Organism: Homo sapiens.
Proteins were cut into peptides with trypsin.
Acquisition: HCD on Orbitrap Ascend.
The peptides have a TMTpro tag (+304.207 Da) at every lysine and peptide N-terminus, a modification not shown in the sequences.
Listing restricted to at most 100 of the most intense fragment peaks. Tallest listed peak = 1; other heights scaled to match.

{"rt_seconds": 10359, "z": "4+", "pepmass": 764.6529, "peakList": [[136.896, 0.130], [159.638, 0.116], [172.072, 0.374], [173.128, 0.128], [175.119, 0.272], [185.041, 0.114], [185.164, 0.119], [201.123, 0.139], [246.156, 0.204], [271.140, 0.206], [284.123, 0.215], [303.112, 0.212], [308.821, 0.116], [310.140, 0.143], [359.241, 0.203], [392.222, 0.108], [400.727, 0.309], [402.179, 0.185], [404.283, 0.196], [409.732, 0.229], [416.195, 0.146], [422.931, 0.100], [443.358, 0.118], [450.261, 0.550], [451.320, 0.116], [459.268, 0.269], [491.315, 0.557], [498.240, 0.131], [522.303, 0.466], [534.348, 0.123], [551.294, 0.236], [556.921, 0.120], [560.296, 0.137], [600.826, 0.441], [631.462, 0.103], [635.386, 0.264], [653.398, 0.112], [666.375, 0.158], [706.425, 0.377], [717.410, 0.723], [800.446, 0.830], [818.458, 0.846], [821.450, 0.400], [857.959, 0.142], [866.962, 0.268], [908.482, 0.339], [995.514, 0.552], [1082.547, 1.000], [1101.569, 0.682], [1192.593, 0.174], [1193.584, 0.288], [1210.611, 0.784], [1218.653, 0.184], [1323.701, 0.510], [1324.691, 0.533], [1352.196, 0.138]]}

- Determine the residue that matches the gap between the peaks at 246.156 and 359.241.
  The spacing comes out at 113.085. That corresponds to leucine or isoleucine (L/I), residue mass 113.084.

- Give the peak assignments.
  175.12 = y1 +R, 246.16 = y2 +A, 359.24 = y3 +L, 522.30 = y4 +Y, 635.39 = y5 +I, 706.43 = y6 +A, 821.45 = y7 +D, 908.48 = y8 +S, 995.51 = y9 +S, 1082.55 = y10 +S, 1210.61 = y11 +Q, 1323.70 = y12 +L, 404.28 = b1 +V, 491.32 = b2 +S, 717.41 = b4 +PE, 818.46 = b5 +T, 1218.65 = b9, 1192.59 = y11-H2O, 1193.58 = y11-NH3, 800.45 = b5-H2O, 1101.57 = b8-H2O, 172.07 = int. GN, 173.13 = int. TV-CO, 201.12 = int. TV, 271.14 = int. GNV, 303.11 = int. MGN, 402.18 = int. MGNV, 416.20 = int. IMGN

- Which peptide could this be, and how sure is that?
  - VSPETVDSVIMGNVLQSSSDAIYLAR (firm)

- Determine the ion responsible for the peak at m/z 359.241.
  At m/z 359.241 the ion is y3, which denotes the last 3 residues (LAR), charge 1+.

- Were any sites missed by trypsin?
  It has none.

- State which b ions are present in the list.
  b1, b2, b4, b5 and b9.